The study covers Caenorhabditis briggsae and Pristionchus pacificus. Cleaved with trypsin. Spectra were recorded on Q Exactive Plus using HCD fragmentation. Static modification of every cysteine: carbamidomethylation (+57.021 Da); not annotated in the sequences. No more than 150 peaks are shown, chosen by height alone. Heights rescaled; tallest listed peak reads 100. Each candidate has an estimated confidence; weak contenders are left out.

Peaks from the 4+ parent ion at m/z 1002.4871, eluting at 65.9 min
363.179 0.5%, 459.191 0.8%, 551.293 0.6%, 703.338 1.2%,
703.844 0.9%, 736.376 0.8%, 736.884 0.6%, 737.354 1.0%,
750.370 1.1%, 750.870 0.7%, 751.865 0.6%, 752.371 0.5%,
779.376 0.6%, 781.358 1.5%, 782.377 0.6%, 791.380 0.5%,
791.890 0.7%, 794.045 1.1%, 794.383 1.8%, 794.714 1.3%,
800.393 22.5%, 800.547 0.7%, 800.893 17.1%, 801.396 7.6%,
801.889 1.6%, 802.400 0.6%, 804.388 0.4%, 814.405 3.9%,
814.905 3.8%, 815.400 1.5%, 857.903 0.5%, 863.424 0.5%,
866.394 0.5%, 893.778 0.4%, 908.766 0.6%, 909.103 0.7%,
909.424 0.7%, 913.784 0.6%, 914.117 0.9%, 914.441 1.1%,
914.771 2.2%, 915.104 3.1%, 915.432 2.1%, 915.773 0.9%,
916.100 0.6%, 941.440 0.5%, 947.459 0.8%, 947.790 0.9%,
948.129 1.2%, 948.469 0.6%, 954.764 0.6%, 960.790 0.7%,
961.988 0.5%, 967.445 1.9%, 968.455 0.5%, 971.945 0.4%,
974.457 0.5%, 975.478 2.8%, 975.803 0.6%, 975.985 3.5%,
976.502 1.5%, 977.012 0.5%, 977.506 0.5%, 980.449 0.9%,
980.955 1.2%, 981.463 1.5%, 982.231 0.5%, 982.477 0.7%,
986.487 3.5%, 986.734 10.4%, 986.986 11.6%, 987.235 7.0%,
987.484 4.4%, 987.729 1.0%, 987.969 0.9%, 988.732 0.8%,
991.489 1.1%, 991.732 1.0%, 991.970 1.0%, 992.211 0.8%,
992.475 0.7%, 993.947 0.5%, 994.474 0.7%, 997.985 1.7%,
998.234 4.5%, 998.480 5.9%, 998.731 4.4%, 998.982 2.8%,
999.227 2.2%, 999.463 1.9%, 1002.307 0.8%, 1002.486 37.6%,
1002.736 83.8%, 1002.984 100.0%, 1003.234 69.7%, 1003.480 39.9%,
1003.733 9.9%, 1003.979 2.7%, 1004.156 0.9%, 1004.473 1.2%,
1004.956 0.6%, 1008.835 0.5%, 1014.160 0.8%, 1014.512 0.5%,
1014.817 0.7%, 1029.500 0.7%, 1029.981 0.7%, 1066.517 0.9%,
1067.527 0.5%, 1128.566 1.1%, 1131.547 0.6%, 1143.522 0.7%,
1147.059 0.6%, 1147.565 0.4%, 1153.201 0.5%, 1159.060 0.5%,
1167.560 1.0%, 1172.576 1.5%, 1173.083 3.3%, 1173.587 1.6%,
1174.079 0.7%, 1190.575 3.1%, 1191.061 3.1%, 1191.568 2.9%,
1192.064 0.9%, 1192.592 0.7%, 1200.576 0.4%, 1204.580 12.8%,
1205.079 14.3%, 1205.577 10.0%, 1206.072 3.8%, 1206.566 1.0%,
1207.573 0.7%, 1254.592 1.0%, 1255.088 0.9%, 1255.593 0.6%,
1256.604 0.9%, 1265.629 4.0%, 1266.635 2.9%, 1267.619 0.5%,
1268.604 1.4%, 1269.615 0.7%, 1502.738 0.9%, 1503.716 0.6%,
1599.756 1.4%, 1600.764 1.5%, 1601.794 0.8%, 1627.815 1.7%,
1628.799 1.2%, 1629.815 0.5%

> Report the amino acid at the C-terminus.
Arginine, symbol R.

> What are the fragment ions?
551.293	y5
737.354	y7
866.394	y8
967.445	y9
1066.517	y10
1167.560	y11
1268.604	y12
703.338	y13(2+)
1502.738	y14
1599.756	y15
800.393	y15(2+)
857.903	y16(2+)
980.955	y18(2+)
1029.500	y19(2+)
1190.575	y22(2+)
794.045	y22(3+)
1254.592	y24(2+)
914.771	y26(3+)
1128.566	b9
1265.629	b10
750.370	b12(2+)
1627.815	b14
814.405	b14(2+)
975.478	b17(2+)
1147.059	b20(2+)
1204.580	b21(2+)
913.784	b24(3+)
947.459	b25(3+)
1014.160	b27(3+)
791.380	y15-H2O(2+)
791.890	y15-NH3(2+)
971.945	y18-H2O(2+)
986.487	p-CH4SO(4+)
997.985	p-H2O(4+)
998.234	p-NH3(4+)
1002.486	p(4+)
363.179	int PHGA
459.191	int PM[Oxidation]VD
703.844	y13(2+) iso1
750.870	b12(2+) iso1
794.383	y22(3+) iso1
794.714	y22(3+) iso2
800.893	y15(2+) iso1
801.396	y15(2+) iso2
814.905	b14(2+) iso1
815.400	b14(2+) iso2
914.117	b24(3+) iso1
915.104	y26(3+) iso1
915.432	y26(3+) iso2
915.773	y26(3+) iso3
947.790	b25(3+) iso1
948.129	b25(3+) iso2
948.469	b25(3+) iso3
968.455	y9 iso1
975.985	b17(2+) iso1
981.463	y18(2+) iso1
986.734	p-CH4SO(4+) iso1
986.986	p-CH4SO(4+) iso2
987.235	p-CH4SO(4+) iso3
998.480	p-NH3(4+) iso1
998.731	p-NH3(4+) iso2
998.982	p-NH3(4+) iso3
1002.736	p(4+) iso1
1002.984	p(4+) iso2
1003.234	p(4+) iso3
1067.527	y10 iso1
1147.565	b20(2+) iso1
1205.079	b21(2+) iso1
1205.577	b21(2+) iso2
1206.072	b21(2+) iso3
1255.088	y24(2+) iso1
1255.593	y24(2+) iso2
1266.635	b10 iso1
1269.615	y12 iso1
1600.764	y15 iso1

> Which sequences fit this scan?
IQFVERPEEHPHGAPPQPM[Oxidation]VDPPHTTVTEGEAASFR, 99%